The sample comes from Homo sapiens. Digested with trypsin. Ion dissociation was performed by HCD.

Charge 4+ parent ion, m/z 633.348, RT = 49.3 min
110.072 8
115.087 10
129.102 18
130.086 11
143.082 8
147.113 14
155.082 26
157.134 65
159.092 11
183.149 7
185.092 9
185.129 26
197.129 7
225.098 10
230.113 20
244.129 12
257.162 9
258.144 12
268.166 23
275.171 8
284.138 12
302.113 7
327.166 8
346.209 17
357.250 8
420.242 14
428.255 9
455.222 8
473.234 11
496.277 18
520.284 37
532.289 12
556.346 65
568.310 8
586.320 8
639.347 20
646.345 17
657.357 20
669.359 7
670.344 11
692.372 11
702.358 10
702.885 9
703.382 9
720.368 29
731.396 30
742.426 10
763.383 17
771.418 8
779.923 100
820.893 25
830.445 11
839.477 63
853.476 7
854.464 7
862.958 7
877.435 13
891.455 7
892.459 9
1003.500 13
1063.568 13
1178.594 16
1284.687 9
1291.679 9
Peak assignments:
y1	147.113
y2	275.171
y3	346.209
y5	556.346
y6	742.426
y7	839.477
y7++	420.242
y9	1063.568
y9++	532.289
y10	1178.594
y11	1291.679
y11++	646.345
y12++	702.885
y13++	731.396
y14++	779.923
y14+++	520.284
y15++	830.445
b2	185.129
b7	657.357
y1-H2O	129.102
y1-NH3	130.086
y2-H2O	257.162
y2-NH3	258.144
b3-H2O	268.166
b7-H2O	639.347
b9-H2O	853.476
b9-NH3	854.464
a2	157.134
int PG	155.082
int SH	225.098
int TQ	230.113
int SGV	244.129
int PW	284.138
int PGIID	496.277
imm. H	110.072
imm. W	159.092
y12++ isotope	703.382
Candidate: AITQSGVITTPGIIDSHPWPLAQK
Chance of being right: 99%
Competing matches: -
Modified residues: none | Calculated monoisotopic mass: 2529.3591 Da | Explained intensity: 74% | Stretches of unproven order: A1-I2, T3-V7, I8-T9, S16-H17, P20-L21